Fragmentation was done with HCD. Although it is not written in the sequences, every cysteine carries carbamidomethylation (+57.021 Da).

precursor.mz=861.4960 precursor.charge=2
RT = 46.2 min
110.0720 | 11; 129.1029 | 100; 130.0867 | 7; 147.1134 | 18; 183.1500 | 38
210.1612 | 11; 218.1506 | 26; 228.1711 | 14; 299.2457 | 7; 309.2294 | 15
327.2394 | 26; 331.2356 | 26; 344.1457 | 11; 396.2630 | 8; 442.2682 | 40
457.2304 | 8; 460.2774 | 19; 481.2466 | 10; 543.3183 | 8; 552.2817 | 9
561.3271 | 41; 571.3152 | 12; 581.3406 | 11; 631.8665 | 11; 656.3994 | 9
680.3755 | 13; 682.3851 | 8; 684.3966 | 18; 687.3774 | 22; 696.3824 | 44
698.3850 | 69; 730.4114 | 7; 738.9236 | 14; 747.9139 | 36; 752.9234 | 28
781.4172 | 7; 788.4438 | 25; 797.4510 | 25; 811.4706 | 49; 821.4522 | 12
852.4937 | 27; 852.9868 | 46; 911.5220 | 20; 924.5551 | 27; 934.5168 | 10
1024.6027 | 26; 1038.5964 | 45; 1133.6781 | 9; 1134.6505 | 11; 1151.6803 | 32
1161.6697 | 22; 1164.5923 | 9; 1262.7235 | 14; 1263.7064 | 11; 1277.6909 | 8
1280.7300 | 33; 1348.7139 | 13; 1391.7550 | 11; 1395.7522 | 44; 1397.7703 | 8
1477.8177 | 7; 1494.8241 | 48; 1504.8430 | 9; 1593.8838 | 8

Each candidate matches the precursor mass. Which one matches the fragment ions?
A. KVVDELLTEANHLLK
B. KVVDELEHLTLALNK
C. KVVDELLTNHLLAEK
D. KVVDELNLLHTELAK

The answer is KVVDELNLLHTELAK, option D. b and y ions matched in the spectrum: 16 for A, 17 for B, 19 for C and 32 for D.

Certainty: secure
Explained peaks:
129.1029  y1-H2O
698.3850  y6
811.4706  y7
1494.8241  y13
852.9868  precursor-NH3++
1038.5964  y9
1395.7522  y12
696.3824  b12++
561.3271  y5
442.2682  b4
747.9139  y13++
1280.7300  y11
1151.6803  y10
752.9234  b13++
924.5551  y8
852.4937  precursor-H2O++
218.1506  y2
327.2394  b3
331.2356  y3
1024.6027  b9
788.4438  b14++
797.4510  y14++
1161.6697  b10
687.3774  b12-H2O++
911.5220  b8
460.2774  y4
684.3966  b6
147.1134  y1
309.2294  b3-H2O
228.1711  b2
1262.7235  b11
680.3755  y6-H2O
571.3152  b5
1391.7550  b12
344.1457  VDE internal
631.8665  b11++
1134.6505  y10-NH3
210.1612  b2-H2O
581.3406  b10++
110.0720  imm H
1263.7064  y11-NH3
1504.8430  b13
656.3994  a6
1133.6781  y10-H2O
457.2304  VDEL internal
543.3183  y5-H2O
1593.8838  y14
299.2457  a3
130.0867  y1-NH3
781.4172  b7-NH3